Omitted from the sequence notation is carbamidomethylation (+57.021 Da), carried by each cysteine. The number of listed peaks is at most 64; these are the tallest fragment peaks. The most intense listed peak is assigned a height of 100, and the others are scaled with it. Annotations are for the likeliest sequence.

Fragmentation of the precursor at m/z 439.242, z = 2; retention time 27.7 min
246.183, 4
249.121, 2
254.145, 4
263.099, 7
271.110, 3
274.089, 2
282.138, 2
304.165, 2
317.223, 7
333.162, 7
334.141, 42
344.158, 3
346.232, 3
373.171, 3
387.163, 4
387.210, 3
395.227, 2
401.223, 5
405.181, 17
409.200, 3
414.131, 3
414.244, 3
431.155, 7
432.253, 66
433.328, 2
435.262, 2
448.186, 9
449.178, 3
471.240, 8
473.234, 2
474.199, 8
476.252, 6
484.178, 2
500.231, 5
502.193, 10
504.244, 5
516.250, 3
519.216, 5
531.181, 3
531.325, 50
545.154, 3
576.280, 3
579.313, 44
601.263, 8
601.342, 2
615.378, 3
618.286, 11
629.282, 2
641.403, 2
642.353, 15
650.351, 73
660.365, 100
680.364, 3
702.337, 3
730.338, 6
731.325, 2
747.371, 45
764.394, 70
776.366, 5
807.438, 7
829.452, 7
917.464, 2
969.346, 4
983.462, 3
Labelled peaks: 246.18: y_2 +VK | 317.22: y_3 +A | 432.25: y_4 +D | 579.31: y_5 +F | 650.35: y_6 +A | 764.39: y_7 +N | 747.37: y_7-NH3 | 334.14: int. AFD | 405.18: int. AFDA | 448.19: int. NAFD
Plausible peptides:
- LNAFDAVK (prob. 0.99)
Explained intensity: 50%
Cleavages seen: 6 of 7
Order taken from the database: V7-K8

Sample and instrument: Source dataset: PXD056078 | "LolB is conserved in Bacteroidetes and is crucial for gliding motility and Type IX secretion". This one is from Flavobacterium johnsoniae. Enzyme: trypsin. The instrument in this experiment was timsTOF Pro.